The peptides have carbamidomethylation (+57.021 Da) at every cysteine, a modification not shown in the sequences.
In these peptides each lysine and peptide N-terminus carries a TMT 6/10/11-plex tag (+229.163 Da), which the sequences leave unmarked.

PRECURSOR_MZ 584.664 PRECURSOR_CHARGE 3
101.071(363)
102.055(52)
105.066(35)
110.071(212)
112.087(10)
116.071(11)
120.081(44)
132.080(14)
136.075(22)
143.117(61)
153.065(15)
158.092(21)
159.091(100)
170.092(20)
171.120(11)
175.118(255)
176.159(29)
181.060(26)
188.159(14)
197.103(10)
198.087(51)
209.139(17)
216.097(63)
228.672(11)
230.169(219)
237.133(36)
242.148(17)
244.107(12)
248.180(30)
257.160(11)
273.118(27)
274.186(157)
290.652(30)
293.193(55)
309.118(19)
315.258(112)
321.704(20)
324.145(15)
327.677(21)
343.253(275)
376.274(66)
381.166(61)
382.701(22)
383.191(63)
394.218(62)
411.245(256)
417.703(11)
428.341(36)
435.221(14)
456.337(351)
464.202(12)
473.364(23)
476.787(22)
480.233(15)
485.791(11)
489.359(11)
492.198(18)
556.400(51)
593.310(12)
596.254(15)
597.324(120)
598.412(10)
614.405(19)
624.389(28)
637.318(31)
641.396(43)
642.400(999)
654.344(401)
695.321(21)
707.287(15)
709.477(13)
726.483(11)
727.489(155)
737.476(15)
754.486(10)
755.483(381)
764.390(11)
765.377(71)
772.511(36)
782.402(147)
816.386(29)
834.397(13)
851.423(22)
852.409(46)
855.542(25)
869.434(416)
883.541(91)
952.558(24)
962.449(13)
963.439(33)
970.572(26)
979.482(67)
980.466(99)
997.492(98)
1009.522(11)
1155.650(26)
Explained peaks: immonium Q = 101.071 | immonium E = 102.055 | immonium H = 110.071 | immonium R-NH3 = 112.087 | y1-NH3 = 158.092 | immonium W = 159.091 | y1 = 175.118 | internal QS-H2O = 198.087 | internal HV-CO = 209.139 | internal QS = 216.097 | whole tag = 230.169 | internal HV = 237.133 | internal LQ = 242.148 | internal GW = 244.107 | y2-NH3 = 257.160 | internal SQG = 273.118 | y2 = 274.186 | y4-NH3++ = 290.652 | a1 = 315.258 | internal WH = 324.145 | y5++ = 327.677 | b1 = 343.253 | internal GWH = 381.166 | y6-NH3++ = 383.191 | y3-NH3 = 394.218 | y3 = 411.245 | a2 = 428.341 | y7++ = 435.221 | b2 = 456.337 | internal GWHV = 480.233 | y4 = 597.324 | a4 = 614.405 | b4-H2O = 624.389 | y5-NH3 = 637.318 | b4 = 642.400 | y5 = 654.344 | a5 = 727.489 | b5-H2O = 737.476 | b5 = 755.483 | y6-NH3 = 765.377 | y6 = 782.402 | y7-H2O = 851.423 | y7-NH3 = 852.409 | a6 = 855.542 | y7 = 869.434 | b6 = 883.541 | b7-H2O = 952.558 | b7 = 970.572 | y8-H2O = 979.482 | y8-NH3 = 980.466 | y8 = 997.492 | b9 = 1155.650
Assignment: ILEGLQSQGWHVR
Confidence: almost certain
Theoretical neutral mass: 1750.9681 Da
Matched intensity: 86%
Bond coverage: 11 of 12
From protein: Uncharacterized protein (NEMVEDRAFT_v1g140667, A7T0Q1)
Stretches of unproven order: E3-G4

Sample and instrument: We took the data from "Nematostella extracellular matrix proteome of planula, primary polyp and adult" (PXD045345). This sample is of Nematostella vectensis origin. Sample details: material: decellularized mesoglea (extracellular matrix). Cleavage enzyme: trypsin. These spectra were measured on Q Exactive.